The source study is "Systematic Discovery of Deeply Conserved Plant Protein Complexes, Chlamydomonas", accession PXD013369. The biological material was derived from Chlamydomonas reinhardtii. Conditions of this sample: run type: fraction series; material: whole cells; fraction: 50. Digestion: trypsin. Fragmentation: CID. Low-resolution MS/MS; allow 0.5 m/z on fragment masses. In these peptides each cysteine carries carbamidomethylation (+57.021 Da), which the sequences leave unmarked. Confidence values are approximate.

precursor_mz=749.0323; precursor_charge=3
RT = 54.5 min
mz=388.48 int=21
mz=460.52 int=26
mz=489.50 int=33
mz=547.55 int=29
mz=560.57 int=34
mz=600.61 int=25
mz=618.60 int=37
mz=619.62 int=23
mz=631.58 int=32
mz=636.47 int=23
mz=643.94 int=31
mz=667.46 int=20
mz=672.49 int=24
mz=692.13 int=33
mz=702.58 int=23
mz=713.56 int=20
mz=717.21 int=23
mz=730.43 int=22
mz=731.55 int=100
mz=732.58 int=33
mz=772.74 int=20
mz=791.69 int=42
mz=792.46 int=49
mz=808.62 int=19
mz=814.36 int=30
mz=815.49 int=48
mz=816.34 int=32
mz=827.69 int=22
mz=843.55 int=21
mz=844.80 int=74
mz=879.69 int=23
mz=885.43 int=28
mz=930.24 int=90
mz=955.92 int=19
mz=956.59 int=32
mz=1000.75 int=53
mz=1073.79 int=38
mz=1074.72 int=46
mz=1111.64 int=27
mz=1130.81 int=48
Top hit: GGSDAAAAAAAAATAAASDAAAATAAAR, 90%
PTMs: none
Calculated mass: 2244.0731 Da
Precursor error: +0.9 ppm
Bond coverage: 9 of 27
Taxon: Chlamydomonas reinhardtii
Peak assignments:
ion	m/z
y4	388.48
y5 +T	489.50
y6 +A	560.57
y7 +A	631.58
y8 +A	702.58
b9	672.49
b13	956.59
b16^2+ +TAA	600.61
b20^2+	772.74
b22^2+ +AA	843.55
b26^2+	1000.75
b11 or y20-H2O^2+	814.36